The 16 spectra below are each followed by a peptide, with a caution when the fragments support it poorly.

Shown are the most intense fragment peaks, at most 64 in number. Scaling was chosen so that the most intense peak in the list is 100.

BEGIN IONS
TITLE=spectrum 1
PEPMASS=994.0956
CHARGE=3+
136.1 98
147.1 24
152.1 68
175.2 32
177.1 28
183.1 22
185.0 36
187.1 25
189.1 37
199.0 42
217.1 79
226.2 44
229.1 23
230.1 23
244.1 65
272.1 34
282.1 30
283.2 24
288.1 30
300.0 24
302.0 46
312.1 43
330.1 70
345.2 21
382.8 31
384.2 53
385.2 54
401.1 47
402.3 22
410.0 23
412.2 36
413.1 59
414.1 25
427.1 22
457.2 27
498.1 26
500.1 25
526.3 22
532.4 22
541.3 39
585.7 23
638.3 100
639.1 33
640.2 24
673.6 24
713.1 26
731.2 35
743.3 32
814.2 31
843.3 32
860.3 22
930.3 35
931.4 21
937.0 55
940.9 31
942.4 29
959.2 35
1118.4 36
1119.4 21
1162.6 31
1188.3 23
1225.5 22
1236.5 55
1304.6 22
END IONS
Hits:
1) TDLTQGDEVIDTTSEAGETSSTSET[Phospho]TPK - more likely than not
2) TDLTQGDEVIDTTSEAGETSSTS[Phospho]ETTPK - less likely
3) TDLTQGDEVIDTTSEAGETSSTSETT[Phospho]PK - less likely
4) TDLTQGDEVIDTTSEAGETSST[Phospho]SETTPK - less likely
Localization is not certain.
Protein's organism: Mus musculus; Neutral mass: 2979.265 Da
Ion assignments for the first candidate: 147.1 y1 | 244.1 y2 | 345.2 y3 | 526.3 y4 | 843.3 y7 | 930.3 y8 | 1118.4 y10 | 1304.6 y12 | 217.1 b2 | 330.1 b3 | 731.2 b7 | 860.3 b8 | 226.2 y2-H2O | 1162.6 y23-H3PO4^2 | 199.0 b2-H2O | 312.1 b3-H2O | 413.1 b4-H2O | 942.4 b9-NH3 | 189.1 a2 | 302.0 a3 | 1119.4 y10 isotope

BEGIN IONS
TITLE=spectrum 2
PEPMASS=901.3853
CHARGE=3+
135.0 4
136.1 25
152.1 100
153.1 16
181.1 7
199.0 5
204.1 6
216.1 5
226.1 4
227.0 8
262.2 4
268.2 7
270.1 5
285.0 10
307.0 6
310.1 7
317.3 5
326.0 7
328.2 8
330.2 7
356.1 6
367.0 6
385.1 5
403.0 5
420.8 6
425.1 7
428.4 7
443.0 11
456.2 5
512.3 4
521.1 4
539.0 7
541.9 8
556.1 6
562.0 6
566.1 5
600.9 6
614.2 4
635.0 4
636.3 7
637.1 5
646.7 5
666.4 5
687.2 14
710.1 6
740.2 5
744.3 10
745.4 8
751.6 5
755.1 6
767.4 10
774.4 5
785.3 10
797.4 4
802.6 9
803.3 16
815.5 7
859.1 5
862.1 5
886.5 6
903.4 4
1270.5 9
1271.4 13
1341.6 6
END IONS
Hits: not identified
Neutral mass: 2701.134 Da

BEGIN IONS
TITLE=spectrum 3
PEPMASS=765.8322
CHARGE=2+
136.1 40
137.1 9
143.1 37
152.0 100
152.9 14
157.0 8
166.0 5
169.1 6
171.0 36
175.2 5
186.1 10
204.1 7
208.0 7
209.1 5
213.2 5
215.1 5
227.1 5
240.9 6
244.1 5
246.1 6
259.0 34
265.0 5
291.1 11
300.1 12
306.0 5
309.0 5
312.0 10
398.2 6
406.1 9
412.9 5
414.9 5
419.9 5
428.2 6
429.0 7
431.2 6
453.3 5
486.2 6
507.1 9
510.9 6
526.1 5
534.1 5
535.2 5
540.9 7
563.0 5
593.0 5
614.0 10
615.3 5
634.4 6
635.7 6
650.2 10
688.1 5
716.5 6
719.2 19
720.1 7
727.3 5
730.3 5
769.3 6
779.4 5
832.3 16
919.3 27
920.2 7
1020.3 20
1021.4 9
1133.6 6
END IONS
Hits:
1) AVELTSLS[Phospho]DEDSGK - highly likely
2) AVELTS[Phospho]LSDEDSGK - less likely
Localization is not certain.
Precursor error: +0.0 ppm; Protein's organism: Mus musculus; Neutral mass: 1529.650 Da
Ion assignments for the first candidate: 204.1 y2 | 291.1 y3 | 406.1 y4 | 650.2 y6 | 730.3 y13^2 | 171.0 b2 | 300.1 b3 | 186.1 y2-H2O | 719.2 y7-H3PO4 | 832.3 y8-H3PO4 | 919.3 y9-H3PO4 | 1020.3 y10-H3PO4 | 1133.6 y11-H3PO4 | 143.1 a2 | 486.2 a5 | 720.1 y7-H3PO4 isotope | 920.2 y9-H3PO4 isotope | 1021.4 y10-H3PO4 isotope

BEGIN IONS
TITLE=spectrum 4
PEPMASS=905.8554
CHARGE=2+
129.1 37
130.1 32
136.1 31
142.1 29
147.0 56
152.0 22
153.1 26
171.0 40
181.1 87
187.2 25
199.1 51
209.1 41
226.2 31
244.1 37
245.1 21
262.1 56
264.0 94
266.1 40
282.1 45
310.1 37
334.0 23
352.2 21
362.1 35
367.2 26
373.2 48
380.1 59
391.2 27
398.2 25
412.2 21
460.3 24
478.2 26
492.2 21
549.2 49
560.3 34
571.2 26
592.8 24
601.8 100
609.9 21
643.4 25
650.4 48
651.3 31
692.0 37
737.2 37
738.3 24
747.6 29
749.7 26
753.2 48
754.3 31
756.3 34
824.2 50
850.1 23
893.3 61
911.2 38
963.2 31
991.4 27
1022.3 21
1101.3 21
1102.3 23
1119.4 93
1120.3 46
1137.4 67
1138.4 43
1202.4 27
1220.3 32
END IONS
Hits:
1) LT[Phospho]PTT[Phospho]PESSSTGTEDK - about even
2) LTPT[Phospho]T[Phospho]PESSSTGTEDK - less likely
3) LT[Phospho]PTTPES[Phospho]SSTGTEDK - less likely
4) LT[Phospho]PT[Phospho]TPESSSTGTEDK - less likely
Localization is not certain.
Protein's organism: Mus musculus; Neutral mass: 1809.696 Da
Ion assignments for the first candidate: 147.0 y1 | 262.1 y2 | 391.2 y3 | 492.2 y4 | 549.2 y5 | 650.4 y6 | 737.2 y7 | 824.2 y8 | 911.2 y9 | 1137.4 y11 | 129.1 y1-H2O | 1022.3 y10-H2O | 749.7 y14-H2O^2 | 753.2 b6-H2O | 1138.4 y11 isotope

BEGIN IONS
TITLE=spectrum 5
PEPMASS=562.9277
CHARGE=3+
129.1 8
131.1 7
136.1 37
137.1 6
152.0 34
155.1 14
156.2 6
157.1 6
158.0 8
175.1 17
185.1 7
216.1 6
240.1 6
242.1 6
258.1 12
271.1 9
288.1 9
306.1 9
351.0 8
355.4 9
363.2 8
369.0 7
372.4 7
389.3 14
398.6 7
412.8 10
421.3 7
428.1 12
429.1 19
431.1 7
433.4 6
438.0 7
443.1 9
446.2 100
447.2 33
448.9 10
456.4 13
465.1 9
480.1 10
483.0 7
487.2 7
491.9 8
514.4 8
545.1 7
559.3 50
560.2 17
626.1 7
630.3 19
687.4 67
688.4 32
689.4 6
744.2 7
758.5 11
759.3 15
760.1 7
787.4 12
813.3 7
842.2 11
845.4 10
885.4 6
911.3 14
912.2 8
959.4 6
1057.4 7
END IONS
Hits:
1) KES[Phospho]SNTDSAGALGTLR - about even
2) KESS[Phospho]NTDSAGALGTLR - less likely
3) KESSNT[Phospho]DSAGALGTLR - less likely
Localization is not certain.
Protein's organism: Mus musculus; Neutral mass: 1685.761 Da
Ion assignments for the first candidate: 175.1 y1 | 288.1 y2 | 389.3 y3 | 446.2 y4 | 559.3 y5 | 630.3 y6 | 687.4 y7 | 758.5 y8 | 845.4 y9 | 258.1 b2 | 626.1 b5 | 842.2 b7 | 465.1 b8^2 | 1057.4 b10 | 157.1 y1-H2O | 158.0 y1-NH3 | 271.1 y2-NH3 | 429.1 y4-NH3 | 240.1 b2-H2O | 744.2 b7-H3PO4 | 911.3 b8-H2O | 456.4 b8-H2O^2 | 959.4 b10-H3PO4 | 480.1 b10-H3PO4^2 | 447.2 y4 isotope | 560.2 y5 isotope | 688.4 y7 isotope | 912.2 b8-H2O isotope

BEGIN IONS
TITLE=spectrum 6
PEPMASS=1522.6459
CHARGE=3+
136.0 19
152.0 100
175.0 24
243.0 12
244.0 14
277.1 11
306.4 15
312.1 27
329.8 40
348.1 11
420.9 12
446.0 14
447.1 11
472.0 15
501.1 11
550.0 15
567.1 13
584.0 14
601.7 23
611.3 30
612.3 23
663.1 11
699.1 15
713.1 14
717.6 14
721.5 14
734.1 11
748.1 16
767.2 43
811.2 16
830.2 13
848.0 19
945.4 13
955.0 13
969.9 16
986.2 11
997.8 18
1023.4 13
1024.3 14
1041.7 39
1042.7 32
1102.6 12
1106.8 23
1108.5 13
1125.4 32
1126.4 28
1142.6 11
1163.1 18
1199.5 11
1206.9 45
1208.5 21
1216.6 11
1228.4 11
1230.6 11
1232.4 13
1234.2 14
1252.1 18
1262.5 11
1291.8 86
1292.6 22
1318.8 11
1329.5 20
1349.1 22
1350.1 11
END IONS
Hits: not identified
Neutral mass: 4564.916 Da

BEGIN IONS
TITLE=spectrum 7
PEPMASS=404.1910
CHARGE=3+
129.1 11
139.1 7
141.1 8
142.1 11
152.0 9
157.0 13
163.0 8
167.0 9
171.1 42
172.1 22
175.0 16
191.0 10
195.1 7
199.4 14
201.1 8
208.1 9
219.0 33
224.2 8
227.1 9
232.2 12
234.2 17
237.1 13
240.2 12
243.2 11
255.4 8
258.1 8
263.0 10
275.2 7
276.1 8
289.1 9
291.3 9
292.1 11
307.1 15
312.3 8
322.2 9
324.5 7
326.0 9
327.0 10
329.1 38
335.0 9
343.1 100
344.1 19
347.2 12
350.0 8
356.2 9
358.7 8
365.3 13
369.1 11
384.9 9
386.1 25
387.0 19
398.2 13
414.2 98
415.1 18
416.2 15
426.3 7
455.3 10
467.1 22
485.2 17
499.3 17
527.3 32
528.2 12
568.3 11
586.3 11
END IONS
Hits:
1) RADALTS[Phospho]SPGR - more likely than not
2) RADALTSS[Phospho]PGR - less likely
3) RADALT[Phospho]SSPGR - less likely
Localization is not certain.
Protein's organism: Mus musculus; Neutral mass: 1209.551 Da
Ion assignments for the first candidate: 175.0 y1 | 232.2 y2 | 329.1 y3 | 416.2 y4 | 292.1 y5^2 | 343.1 b3 | 414.2 b4 | 527.3 b5 | 485.2 y5-H3PO4 | 586.3 y6-H3PO4 | 129.1 a1 | 415.1 b4 isotope | 528.2 b5 isotope

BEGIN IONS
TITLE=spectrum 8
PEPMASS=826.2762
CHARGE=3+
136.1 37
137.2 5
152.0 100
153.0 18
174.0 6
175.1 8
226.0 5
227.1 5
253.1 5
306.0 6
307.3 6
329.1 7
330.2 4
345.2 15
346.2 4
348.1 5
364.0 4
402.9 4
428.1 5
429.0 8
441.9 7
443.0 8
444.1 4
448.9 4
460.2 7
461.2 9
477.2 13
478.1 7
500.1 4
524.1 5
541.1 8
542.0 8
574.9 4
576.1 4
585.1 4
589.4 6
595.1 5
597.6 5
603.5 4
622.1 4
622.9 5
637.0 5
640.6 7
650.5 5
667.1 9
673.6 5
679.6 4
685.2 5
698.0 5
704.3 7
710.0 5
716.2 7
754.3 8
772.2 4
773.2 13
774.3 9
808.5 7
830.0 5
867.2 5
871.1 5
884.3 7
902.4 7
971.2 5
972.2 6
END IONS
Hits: unassigned
Neutral mass: 2475.807 Da

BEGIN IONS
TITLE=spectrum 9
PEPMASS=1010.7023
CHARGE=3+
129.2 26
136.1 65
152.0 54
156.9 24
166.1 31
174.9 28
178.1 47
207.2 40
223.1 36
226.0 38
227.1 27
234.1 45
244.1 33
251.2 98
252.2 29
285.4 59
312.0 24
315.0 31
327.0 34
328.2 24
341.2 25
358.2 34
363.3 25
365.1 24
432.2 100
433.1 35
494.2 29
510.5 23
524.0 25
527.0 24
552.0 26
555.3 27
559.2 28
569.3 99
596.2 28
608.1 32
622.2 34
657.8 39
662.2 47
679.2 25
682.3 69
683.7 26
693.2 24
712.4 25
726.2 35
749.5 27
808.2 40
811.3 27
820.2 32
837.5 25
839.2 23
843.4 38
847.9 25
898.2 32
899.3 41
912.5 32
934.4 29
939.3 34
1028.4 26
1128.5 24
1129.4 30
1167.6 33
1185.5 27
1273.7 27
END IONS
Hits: none found
Neutral mass: 3029.085 Da

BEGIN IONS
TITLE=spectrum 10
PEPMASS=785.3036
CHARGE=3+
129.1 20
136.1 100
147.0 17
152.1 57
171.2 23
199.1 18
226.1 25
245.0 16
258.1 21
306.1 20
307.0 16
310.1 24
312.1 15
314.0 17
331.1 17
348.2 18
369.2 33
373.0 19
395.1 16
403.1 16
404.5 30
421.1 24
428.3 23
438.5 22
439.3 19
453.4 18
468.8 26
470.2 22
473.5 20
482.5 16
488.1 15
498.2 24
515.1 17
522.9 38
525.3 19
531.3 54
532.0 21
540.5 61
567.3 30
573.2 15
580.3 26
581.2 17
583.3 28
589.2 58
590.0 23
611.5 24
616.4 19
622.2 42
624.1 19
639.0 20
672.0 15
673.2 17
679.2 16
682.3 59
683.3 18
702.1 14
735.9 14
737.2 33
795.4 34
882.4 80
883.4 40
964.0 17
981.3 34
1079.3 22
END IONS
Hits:
1) RT[Phospho]GSNIS[Phospho]GASS[Phospho]DVSLDEQYK - less likely
2) RTGS[Phospho]NIS[Phospho]GASS[Phospho]DVSLDEQYK - less likely
3) RT[Phospho]GSNIS[Phospho]GAS[Phospho]SDVSLDEQYK - less likely
4) RTGS[Phospho]NIS[Phospho]GAS[Phospho]SDVSLDEQYK - less likely
Localization is not certain.
Neutral mass: 2352.889 Da
Ion assignments for the first candidate: 147.0 y1 | 310.1 y2 | 567.3 y4 | 682.3 y5 | 795.4 y6 | 882.4 y7 | 981.3 y8 | 395.1 b3 | 737.2 b13^2 | 583.3 y10-H3PO4^2 | 498.2 b5-H3PO4 | 306.1 b6-H3PO4^2 | 129.1 a1 or y1-H2O | 136.1 imm Y | 683.3 y5 isotope | 883.4 y7 isotope

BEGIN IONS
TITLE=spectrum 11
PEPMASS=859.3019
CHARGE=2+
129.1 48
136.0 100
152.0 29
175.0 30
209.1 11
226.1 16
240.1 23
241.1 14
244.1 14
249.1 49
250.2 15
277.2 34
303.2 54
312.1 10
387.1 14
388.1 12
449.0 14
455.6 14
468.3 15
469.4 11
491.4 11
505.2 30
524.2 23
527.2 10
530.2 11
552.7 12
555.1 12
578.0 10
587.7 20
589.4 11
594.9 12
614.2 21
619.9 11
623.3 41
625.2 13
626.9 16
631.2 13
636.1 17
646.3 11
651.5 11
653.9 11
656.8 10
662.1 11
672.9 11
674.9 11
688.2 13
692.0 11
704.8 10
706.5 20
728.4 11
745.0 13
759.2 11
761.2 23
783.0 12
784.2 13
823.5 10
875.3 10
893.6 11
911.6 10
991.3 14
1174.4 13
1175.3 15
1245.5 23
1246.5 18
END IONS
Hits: unidentified
Neutral mass: 1716.589 Da

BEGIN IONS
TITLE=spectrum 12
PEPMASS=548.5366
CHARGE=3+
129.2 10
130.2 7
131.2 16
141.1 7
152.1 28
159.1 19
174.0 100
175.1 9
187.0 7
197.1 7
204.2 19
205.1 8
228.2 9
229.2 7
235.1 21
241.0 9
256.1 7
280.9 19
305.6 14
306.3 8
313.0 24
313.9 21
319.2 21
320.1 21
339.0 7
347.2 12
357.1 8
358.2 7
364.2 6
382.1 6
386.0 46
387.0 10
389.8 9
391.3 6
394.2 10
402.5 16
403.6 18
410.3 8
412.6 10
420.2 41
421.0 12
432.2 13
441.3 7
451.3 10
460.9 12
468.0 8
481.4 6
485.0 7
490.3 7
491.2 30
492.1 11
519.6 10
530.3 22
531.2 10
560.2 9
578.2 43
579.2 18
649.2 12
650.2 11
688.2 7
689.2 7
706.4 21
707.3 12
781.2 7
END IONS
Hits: no peptide assigned
Neutral mass: 1642.588 Da

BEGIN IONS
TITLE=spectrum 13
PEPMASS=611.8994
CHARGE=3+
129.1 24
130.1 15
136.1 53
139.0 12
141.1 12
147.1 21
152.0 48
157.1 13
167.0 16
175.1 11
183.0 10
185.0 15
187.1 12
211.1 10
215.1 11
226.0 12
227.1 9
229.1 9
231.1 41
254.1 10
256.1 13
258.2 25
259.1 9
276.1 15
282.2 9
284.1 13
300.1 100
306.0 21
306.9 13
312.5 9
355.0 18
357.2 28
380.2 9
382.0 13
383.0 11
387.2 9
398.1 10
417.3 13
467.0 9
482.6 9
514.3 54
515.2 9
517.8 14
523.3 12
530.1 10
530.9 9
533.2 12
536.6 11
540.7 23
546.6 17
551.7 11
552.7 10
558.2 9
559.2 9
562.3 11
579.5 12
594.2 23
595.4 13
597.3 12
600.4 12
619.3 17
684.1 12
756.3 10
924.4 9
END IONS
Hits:
1) S[Phospho]PSES[Phospho]AEETHTLEEK - about even
2) SPS[Phospho]ES[Phospho]AEETHTLEEK - less likely
3) S[Phospho]PSESAEET[Phospho]HTLEEK - less likely
4) SPS[Phospho]ESAEET[Phospho]HTLEEK - less likely
Localization is not certain.
Protein's organism: Mus musculus; Neutral mass: 1832.676 Da
Ion assignments for the first candidate: 147.1 y1 | 276.1 y2 | 619.3 y5 | 756.3 y6 | 558.2 y9^2 | 129.1 y1-H2O | 258.2 y2-H2O | 167.0 b2-H3PO4 | 254.1 b3-H3PO4 | 579.5 prec-H3PO4^3

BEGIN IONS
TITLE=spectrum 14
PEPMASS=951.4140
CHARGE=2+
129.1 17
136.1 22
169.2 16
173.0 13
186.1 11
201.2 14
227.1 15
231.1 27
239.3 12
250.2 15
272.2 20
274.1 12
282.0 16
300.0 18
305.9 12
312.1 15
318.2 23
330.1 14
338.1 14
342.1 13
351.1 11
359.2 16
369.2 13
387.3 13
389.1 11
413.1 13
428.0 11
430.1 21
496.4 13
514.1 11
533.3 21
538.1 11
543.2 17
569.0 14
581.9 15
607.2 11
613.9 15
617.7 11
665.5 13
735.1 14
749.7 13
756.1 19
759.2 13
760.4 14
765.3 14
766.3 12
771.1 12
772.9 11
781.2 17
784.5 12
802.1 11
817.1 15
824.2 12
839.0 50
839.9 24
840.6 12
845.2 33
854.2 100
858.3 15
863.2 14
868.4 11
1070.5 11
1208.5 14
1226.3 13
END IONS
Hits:
1) DDSIFSS[Phospho]PDVTDIAPSR - highly likely
2) DDSIFS[Phospho]SPDVTDIAPSR - less likely
Localization is not certain.
Precursor error: +2.2 ppm; Protein's organism: Mus musculus; Neutral mass: 1900.813 Da
Ion assignments for the first candidate: 359.2 y3 | 430.1 y4 | 543.2 y5 | 759.2 y7 | 858.3 y8 | 1070.5 y10 | 231.1 b2 | 318.2 b3 | 665.5 b6 | 342.1 y3-NH3 | 845.2 y16-H3PO4^2 | 300.0 b3-H2O | 413.1 b4-H2O or y4-NH3

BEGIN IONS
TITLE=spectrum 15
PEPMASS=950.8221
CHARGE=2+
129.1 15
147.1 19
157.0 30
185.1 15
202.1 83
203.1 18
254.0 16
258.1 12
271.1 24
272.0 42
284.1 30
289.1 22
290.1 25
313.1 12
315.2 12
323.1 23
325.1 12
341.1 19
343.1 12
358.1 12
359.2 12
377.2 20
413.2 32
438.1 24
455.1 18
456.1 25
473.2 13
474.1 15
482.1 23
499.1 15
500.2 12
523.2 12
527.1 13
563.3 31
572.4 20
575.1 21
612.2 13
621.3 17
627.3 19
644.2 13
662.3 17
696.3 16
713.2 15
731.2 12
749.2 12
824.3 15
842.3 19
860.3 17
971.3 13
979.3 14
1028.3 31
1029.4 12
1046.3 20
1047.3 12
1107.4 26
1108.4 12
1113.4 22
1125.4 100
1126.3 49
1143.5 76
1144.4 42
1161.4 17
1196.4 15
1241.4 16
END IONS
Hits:
1) SNSS[Phospho]DAPGEESSS[Phospho]ETEK - less likely
2) SNSS[Phospho]DAPGEESS[Phospho]SETEK - less likely
3) SNSSDAPGEES[Phospho]SS[Phospho]ETEK - less likely
4) SNSSDAPGEES[Phospho]S[Phospho]SETEK - less likely
Localization is not certain.
Neutral mass: 1899.630 Da
Ion assignments for the first candidate: 147.1 y1 | 377.2 y3 | 202.1 b2 | 289.1 b3 | 456.1 b4 | 129.1 y1-H2O | 359.2 y3-H2O | 662.3 y6-H3PO4 | 749.2 y7-H3PO4 | 1161.4 y11-H3PO4 | 185.1 b2-NH3 | 271.1 b3-H2O | 272.0 b3-NH3 | 358.1 b4-H3PO4 | 438.1 b4-H2O | 473.2 b5-H3PO4 | 1113.4 a11

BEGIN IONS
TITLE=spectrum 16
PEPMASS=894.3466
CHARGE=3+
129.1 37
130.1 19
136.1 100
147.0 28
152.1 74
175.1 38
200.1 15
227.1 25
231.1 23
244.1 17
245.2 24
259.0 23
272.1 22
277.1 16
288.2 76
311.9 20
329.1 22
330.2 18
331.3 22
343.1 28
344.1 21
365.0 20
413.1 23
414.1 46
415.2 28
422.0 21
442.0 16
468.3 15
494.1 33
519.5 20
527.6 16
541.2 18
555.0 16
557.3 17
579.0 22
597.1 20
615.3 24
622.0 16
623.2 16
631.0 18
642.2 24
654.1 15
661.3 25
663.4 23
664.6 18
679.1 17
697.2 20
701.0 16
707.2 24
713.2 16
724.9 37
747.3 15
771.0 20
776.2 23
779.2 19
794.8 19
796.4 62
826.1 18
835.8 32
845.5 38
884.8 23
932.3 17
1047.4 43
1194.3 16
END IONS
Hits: no peptide assigned
Neutral mass: 2680.018 Da

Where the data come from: Source species: Mus musculus. For these measurements the instrument was Orbitrap Fusion Lumos. Fragment tolerance: 0.5 m/z.